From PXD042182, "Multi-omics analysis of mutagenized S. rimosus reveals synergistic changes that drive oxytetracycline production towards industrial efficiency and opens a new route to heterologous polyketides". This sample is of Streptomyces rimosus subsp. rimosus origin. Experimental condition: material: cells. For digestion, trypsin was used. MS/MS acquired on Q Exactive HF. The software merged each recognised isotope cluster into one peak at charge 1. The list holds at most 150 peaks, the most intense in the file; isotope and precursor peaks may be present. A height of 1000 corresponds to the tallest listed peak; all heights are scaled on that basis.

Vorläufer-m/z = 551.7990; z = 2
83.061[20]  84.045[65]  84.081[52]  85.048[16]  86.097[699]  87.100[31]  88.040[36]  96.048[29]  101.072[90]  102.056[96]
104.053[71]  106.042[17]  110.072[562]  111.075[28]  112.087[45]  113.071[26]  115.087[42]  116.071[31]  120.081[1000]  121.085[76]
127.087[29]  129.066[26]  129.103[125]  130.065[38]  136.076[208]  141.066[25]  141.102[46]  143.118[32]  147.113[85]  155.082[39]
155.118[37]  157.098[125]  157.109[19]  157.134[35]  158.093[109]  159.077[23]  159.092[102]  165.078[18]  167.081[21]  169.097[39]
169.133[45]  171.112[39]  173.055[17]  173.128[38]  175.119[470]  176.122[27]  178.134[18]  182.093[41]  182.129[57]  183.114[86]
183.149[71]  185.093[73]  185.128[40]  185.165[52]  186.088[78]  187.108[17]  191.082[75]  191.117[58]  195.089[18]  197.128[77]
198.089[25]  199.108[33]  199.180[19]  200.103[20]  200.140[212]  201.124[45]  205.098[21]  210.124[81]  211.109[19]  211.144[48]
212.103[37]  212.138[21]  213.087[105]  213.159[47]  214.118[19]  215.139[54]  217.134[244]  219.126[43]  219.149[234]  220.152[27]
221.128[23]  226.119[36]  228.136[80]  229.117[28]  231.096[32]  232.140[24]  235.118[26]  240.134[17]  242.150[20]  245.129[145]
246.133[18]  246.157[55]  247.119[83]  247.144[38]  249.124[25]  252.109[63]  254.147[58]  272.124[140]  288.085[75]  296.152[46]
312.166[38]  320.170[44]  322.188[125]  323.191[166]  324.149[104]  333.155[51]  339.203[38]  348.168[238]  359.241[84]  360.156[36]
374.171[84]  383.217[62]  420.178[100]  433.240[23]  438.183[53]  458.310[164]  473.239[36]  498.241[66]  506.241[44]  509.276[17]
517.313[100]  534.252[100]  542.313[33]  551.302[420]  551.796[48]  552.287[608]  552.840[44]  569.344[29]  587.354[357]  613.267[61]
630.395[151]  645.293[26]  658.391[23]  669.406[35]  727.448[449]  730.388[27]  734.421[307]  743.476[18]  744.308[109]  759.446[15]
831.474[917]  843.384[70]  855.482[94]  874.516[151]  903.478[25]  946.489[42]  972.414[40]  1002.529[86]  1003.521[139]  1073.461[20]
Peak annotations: 175.119 [y1 +R], 246.157 [y2 +A], 359.241 [y3 +L], 458.310 [y4 +V], 587.354 [y5 +E], 734.421 [y6 +F], 831.474 [y7 +P], 1003.521 [y9 +GD], 157.098 [b2 +VG], 272.124 [b3 +D], 645.293 [b6 +PFE], 157.109 [y1-H2O], 158.093 [y1-NH3], 569.344 [y5-H2O], 129.103 [a2], 551.796 [prec^2], 157.134 [LA-CO internal], 173.055 [GD internal], 185.093 [DP-CO internal], 185.128 [LA internal], 185.165 [VL-CO internal], 201.124 [EV-CO internal], 211.109 [EV-H2O internal], 213.087 [DP internal], 213.159 [VL internal], 217.134 [PF-CO internal], 229.117 [EV internal], 245.129 [PF internal], 360.156 [DPF internal], 374.171 [PFE internal], 473.239 [PFEV internal], 84.045 [immonium E-H2O], 86.097 [immonium L/I], 88.040 [immonium D], 102.056 [immonium E], 112.087 [immonium R-NH3], 120.081 [immonium F], 87.100 [immonium L/I isotope], 121.085 [immonium F isotope], 176.122 [y1 isotope], 246.133 [PF internal isotope]
Rank 1: VGDPFEVLAR
Confidence: near certain, 99%
Could also be: n/a
Modified residues: none
Formula: C50H79N13O15
Calculated monoisotopic mass: 1101.5819 Da
Error: +1.4 ppm
Intensity explained: 44%
From protein: MOSC domain protein (SRIMR7_34985, A0ABY3ZAM2)
Taxon: Streptomyces rimosus
Residues the ladder does not order: none